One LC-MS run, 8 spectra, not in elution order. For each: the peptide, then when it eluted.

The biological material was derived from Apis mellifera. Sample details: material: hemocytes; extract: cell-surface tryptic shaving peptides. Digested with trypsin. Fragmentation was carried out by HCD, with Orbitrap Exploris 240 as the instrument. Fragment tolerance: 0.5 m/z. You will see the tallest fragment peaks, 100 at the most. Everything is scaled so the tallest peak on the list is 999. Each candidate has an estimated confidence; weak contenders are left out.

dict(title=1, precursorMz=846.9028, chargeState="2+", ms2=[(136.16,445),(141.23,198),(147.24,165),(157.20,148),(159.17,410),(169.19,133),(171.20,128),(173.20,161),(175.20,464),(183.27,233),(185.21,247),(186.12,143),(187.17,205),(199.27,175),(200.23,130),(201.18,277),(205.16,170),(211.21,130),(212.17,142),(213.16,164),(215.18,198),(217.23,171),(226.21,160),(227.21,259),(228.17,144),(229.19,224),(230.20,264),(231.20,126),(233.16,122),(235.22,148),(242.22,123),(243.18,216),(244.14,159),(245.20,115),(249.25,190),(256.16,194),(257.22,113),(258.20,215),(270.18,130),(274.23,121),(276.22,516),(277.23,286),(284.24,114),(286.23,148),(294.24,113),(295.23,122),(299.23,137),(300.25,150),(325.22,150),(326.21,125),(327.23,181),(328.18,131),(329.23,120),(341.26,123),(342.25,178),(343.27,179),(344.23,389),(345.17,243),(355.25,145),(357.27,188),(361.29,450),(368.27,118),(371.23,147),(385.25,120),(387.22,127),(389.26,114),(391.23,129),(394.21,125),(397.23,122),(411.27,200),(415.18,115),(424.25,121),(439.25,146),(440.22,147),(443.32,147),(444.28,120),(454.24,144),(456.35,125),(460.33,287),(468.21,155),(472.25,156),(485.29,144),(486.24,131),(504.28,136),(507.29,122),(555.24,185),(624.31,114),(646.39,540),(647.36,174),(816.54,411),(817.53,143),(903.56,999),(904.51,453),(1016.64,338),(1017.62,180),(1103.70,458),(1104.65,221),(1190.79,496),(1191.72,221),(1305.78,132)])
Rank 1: GTDNDSSISGIWVWR
Reliability: very high, 99%
Identified fragments: 141.23 [b2-H2O]; 157.20 [y1-H2O]; 175.20 [y1]; 256.16 [b3-H2O]; 274.23 [b3]; 343.27 [y2-H2O]; 344.23 [y2-NH3]; 361.29 [y2]; 371.23 [b4-NH3]; 443.32 [y3-NH3 or y7-H2O²⁺]; 460.33 [y3]; 485.29 [b5-H2O]; 646.39 [y4]; 647.36 [y4 isotope]; 816.54 [y6]; 817.53 [y6 isotope]; 903.56 [y7]; 904.51 [y7 isotope]; 1016.64 [y8]; 1017.62 [y8 isotope]; 1103.70 [y9]; 1104.65 [y9 isotope]; 1190.79 [y10]; 1191.72 [y10 isotope]; 1305.78 [y11]
Recorded at 45.1 min

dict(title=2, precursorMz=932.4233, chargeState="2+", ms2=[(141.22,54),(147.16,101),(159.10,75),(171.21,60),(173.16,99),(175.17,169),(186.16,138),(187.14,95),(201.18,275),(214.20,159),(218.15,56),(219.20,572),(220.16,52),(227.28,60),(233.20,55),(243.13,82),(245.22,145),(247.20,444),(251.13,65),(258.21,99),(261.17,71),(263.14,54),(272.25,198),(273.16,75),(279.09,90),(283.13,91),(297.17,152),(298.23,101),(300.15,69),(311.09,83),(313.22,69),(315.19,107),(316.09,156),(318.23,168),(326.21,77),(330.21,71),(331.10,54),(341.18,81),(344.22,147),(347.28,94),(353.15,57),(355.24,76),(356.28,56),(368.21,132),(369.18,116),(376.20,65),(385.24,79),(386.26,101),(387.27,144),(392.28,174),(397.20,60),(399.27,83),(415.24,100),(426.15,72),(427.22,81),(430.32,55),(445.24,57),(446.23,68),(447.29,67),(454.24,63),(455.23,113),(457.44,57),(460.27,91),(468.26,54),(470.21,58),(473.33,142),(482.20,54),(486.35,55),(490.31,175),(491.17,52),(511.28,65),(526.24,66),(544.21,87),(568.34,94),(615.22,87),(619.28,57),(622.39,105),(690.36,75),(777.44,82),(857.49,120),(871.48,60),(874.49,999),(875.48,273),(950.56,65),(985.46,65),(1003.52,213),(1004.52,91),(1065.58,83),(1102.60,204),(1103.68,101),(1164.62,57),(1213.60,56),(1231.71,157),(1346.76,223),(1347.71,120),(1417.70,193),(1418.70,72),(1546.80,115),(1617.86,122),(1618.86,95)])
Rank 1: FVAEADEVEPGTEWER
Reliability: very high, 99%
Identified fragments: 159.10 [imm(W)]; 175.17 [y1]; 219.20 [a2]; 247.20 [b2]; 300.15 [b3-H2O]; 318.23 [b3]; 447.29 [b4]; 473.33 [y3-NH3]; 490.31 [y3]; 491.17 [y3 isotope]; 619.28 [y4]; 777.44 [y6]; 857.49 [y7-NH3]; 874.49 [y7]; 875.48 [y7 isotope]; 985.46 [y8-H2O]; 1003.52 [y8]; 1004.52 [y8 isotope]; 1102.60 [y9]; 1103.68 [y9 isotope]; 1213.60 [y10-H2O]; 1231.71 [y10]; 1417.70 [y12]; 1418.70 [y12 isotope]; 1546.80 [y13]; 1617.86 [y14]; 1618.86 [y14 isotope]
Recorded at 29.4 min

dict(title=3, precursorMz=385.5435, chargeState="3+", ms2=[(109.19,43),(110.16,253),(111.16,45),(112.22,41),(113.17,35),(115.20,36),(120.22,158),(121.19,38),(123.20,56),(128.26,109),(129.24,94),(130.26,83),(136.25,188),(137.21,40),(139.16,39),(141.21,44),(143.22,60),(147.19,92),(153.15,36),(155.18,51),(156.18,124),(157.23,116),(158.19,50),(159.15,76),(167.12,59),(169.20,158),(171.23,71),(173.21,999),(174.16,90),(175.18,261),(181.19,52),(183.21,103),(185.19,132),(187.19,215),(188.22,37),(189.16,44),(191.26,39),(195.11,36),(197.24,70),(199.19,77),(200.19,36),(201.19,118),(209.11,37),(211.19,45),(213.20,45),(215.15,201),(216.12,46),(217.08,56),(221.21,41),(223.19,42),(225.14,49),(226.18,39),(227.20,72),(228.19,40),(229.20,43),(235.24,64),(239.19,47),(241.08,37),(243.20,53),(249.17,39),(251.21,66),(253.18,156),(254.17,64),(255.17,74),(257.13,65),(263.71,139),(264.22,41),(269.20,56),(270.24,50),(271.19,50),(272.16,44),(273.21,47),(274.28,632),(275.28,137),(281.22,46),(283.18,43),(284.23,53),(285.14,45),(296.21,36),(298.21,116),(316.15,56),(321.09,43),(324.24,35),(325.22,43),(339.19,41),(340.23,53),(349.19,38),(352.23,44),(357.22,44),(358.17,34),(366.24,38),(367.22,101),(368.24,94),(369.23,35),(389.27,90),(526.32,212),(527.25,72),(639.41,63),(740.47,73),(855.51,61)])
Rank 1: SIVDTIHDVR
Reliability: very high, 99%
Identified fragments: 110.16 [imm(H)]; 173.21 [a2]; 175.18 [y1]; 183.21 [b2-H2O]; 201.19 [b2]; 263.71 [y4²⁺]; 274.28 [y2]; 389.27 [y3]; 526.32 [y4]; 527.25 [y4 isotope]; 639.41 [y5]; 740.47 [y6]; 855.51 [y7]
Recorded at 21.7 min

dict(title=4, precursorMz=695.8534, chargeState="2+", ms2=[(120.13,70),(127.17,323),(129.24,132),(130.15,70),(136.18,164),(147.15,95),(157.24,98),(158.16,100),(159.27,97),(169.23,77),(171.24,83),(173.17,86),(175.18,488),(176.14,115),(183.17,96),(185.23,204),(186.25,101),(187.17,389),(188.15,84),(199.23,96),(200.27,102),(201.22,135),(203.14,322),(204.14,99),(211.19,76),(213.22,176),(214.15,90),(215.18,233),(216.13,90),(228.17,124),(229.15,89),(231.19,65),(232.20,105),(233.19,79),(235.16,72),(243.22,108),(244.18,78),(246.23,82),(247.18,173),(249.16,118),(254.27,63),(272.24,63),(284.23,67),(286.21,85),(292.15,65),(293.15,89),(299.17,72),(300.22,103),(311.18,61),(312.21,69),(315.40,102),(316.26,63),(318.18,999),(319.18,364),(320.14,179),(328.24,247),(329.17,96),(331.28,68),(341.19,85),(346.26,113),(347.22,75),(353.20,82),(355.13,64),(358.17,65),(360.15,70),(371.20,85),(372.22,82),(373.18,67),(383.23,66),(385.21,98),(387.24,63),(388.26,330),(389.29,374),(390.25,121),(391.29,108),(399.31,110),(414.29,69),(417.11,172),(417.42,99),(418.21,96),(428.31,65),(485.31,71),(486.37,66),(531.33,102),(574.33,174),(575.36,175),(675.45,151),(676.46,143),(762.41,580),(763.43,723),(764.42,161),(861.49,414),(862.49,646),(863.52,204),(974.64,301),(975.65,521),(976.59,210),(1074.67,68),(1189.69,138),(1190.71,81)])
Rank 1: AMDVLVSTGEGVGR
Reliability: very high, 99%
Identified fragments: 158.16 [y1-NH3]; 175.18 [y1 or a2]; 203.14 [b2]; 215.18 [y2-NH3]; 232.20 [y2]; 300.22 [b3-H2O]; 318.18 [b3]; 331.28 [y3]; 371.20 [y4-NH3]; 388.26 [y4]; 399.31 [b4-H2O]; 417.11 [b4]; 574.33 [y6]; 675.45 [y7]; 762.41 [y8]; 861.49 [y9]; 974.64 [y10]
Recorded at 26.1 min

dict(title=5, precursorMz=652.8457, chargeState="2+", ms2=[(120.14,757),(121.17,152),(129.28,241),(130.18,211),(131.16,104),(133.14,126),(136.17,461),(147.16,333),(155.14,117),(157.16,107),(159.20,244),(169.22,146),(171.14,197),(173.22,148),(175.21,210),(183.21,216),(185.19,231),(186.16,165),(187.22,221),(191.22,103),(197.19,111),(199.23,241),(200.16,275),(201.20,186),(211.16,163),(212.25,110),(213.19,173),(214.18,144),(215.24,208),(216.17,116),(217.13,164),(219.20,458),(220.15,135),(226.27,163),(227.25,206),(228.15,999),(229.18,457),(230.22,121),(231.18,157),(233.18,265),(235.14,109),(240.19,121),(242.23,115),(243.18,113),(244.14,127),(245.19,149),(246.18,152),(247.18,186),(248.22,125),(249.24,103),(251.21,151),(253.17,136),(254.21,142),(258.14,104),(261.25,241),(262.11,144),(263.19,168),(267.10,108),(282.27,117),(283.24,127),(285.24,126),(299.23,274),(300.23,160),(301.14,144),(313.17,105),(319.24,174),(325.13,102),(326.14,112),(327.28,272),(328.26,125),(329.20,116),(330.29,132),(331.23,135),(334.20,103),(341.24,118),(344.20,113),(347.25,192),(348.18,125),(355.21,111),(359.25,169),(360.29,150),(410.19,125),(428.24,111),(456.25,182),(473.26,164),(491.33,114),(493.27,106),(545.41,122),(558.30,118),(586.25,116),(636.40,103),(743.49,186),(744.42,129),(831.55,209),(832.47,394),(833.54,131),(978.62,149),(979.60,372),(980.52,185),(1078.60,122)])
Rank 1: GGIVFGDDANLVK
Reliability: very high, 99%
Identified fragments: 120.14 [imm(F)]; 147.16 [y1]; 200.16 [a3]; 228.15 [b3]; 246.18 [y2]; 299.23 [a4]; 327.28 [b4]; 359.25 [y3]; 456.25 [b5-H2O or y4-NH3]; 831.55 [y8]; 832.47 [b9]; 833.54 [b9 isotope]; 978.62 [y9]
Recorded at 32.8 min

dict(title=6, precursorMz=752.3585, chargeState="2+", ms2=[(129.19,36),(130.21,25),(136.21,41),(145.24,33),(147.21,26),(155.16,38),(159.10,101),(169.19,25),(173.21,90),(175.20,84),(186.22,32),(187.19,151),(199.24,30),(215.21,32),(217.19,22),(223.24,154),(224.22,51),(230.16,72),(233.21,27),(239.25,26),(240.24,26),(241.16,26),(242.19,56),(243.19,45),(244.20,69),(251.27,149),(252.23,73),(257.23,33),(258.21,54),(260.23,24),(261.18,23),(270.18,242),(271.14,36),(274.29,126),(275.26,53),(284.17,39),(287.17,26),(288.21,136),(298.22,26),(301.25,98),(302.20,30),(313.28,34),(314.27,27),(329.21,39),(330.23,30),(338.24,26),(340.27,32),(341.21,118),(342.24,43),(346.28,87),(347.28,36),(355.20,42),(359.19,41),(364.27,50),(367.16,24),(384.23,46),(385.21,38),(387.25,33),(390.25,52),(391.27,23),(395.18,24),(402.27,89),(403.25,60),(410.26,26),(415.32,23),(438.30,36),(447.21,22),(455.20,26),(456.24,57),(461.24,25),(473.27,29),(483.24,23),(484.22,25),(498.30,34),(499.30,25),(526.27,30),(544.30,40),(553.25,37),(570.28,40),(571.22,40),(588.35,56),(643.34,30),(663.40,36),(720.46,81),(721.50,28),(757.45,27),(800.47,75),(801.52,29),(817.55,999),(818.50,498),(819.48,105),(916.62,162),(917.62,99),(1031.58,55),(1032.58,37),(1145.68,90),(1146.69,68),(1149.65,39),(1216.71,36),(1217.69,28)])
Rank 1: DATANDVPGPYEVR
Reliability: very high, 99%
Identified fragments: 136.21 [imm(Y)]; 159.10 [a2]; 169.19 [b2-H2O]; 175.20 [y1]; 187.19 [b2]; 257.23 [y2-NH3]; 260.23 [a3]; 270.18 [b3-H2O]; 274.29 [y2]; 288.21 [b3]; 341.21 [b4-H2O]; 359.19 [b4]; 455.20 [b5-H2O]; 456.24 [b5-NH3]; 473.27 [b5]; 570.28 [b6-H2O]; 588.35 [b6]; 663.40 [y5]; 720.46 [y6]; 721.50 [y6 isotope]; 800.47 [y7-NH3]; 801.52 [y7-NH3 isotope]; 817.55 [y7]; 818.50 [y7 isotope]; 916.62 [y8]; 917.62 [y8 isotope]; 1031.58 [y9]; 1032.58 [y9 isotope]; 1145.68 [y10]; 1146.69 [y10 isotope]; 1216.71 [y11]; 1217.69 [y11 isotope]
Recorded at 19.8 min

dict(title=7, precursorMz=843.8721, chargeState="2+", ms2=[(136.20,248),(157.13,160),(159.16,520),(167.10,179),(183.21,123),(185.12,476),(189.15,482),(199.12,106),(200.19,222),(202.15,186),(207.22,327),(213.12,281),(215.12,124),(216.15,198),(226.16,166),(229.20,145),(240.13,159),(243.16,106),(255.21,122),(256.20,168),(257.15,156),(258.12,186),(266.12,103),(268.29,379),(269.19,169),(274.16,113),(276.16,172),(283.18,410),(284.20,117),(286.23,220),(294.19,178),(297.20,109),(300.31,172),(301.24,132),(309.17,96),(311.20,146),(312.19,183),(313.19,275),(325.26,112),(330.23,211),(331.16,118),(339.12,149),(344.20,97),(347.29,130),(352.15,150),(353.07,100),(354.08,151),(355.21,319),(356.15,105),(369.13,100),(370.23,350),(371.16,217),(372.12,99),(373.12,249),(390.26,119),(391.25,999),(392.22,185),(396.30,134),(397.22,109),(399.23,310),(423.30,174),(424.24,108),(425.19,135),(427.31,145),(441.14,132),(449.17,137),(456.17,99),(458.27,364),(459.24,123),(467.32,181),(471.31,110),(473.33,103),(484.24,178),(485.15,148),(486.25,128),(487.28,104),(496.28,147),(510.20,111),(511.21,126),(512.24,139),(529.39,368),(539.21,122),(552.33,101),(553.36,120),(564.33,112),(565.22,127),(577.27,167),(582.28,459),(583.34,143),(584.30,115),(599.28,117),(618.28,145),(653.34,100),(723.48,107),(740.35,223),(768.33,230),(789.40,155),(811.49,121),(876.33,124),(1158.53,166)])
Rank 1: NSQQAPGQSPDWPSTS
Reliability: very high, 99%
Identified fragments: 159.16 [imm(W)]; 185.12 [b2-NH3]; 189.15 [y2-H2O]; 202.15 [b2]; 207.22 [y2]; 276.16 [y3-H2O]; 294.19 [y3]; 312.19 [b3-H2O]; 313.19 [b3-NH3]; 330.23 [b3]; 391.25 [y4]; 392.22 [y4 isotope]; 458.27 [b4]; 459.24 [b4 isotope]; 511.21 [b5-H2O]; 512.24 [b5-NH3]; 529.39 [b5]; 577.27 [y5]; 789.40 [y7]; 811.49 [b8]; 1158.53 [y11]
Recorded at 18.8 min

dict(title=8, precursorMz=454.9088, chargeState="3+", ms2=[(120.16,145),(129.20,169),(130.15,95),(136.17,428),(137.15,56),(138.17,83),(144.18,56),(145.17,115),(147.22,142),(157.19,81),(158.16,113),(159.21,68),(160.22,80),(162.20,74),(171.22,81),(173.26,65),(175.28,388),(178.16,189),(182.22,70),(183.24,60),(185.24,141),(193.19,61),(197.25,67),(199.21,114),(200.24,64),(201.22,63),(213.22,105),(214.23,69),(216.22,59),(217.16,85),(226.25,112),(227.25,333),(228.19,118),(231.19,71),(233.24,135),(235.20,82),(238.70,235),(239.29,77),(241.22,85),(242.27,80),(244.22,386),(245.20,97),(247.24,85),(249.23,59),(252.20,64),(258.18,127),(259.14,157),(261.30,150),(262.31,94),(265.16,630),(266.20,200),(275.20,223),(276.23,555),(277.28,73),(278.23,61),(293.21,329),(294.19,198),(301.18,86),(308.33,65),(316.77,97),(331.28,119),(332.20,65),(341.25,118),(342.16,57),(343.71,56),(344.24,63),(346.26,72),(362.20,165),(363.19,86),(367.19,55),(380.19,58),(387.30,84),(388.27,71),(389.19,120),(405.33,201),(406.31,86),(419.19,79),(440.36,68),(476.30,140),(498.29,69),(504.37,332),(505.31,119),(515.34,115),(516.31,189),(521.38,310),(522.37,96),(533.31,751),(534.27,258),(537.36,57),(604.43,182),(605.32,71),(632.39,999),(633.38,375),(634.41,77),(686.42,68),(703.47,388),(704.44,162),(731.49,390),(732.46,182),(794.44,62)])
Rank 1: SRPYQVVQETR
Reliability: very high, 99%
Identified fragments: 136.17 [imm(Y)]; 157.19 [y1-H2O]; 158.16 [y1-NH3]; 171.22 [b3²⁺]; 175.28 [y1]; 216.22 [a2]; 226.25 [b2-H2O]; 244.22 [b2]; 276.23 [y2]; 316.77 [y5²⁺ or b5²⁺]; 341.25 [b3]; 387.30 [y3-H2O]; 405.33 [y3]; 476.30 [a4]; 504.37 [b4]; 505.31 [b4 isotope]; 515.34 [y4-H2O]; 516.31 [y4-NH3]; 533.31 [y4]; 534.27 [y4 isotope]; 632.39 [y5 or b5]; 731.49 [y6 or b6]
Recorded at 10.8 min